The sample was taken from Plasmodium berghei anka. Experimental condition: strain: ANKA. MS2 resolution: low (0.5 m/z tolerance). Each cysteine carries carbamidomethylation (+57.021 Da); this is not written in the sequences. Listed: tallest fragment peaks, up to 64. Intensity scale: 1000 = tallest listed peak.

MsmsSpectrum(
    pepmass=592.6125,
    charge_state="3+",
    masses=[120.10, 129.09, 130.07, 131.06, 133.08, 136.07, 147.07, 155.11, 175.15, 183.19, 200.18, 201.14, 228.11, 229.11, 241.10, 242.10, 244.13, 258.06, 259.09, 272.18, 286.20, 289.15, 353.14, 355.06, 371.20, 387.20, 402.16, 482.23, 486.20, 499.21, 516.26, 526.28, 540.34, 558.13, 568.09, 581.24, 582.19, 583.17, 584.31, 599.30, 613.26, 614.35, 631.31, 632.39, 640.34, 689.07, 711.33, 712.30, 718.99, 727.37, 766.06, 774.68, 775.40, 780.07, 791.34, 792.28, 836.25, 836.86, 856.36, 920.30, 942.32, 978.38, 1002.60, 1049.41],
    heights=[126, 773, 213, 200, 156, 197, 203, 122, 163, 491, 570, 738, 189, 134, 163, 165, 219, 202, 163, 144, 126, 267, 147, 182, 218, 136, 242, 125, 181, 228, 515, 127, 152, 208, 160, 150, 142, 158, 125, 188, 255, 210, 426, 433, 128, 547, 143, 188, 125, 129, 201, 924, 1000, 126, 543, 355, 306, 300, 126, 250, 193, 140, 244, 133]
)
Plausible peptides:
1. DIKELQEECDNINR (high, 99%)
Elemental formula: C71H118N22O29S
Annotated peaks:
175.15,y1
201.14,a2
289.15,y2
402.16,y3
486.20,b4
499.21,y4-NH3
516.26,y4
599.30,b5
613.26,y5-H2O
631.31,y5
727.37,b6
774.68,y12 2+
791.34,y6
792.28,y6 isotope
856.36,b7
920.30,y7
1049.41,y8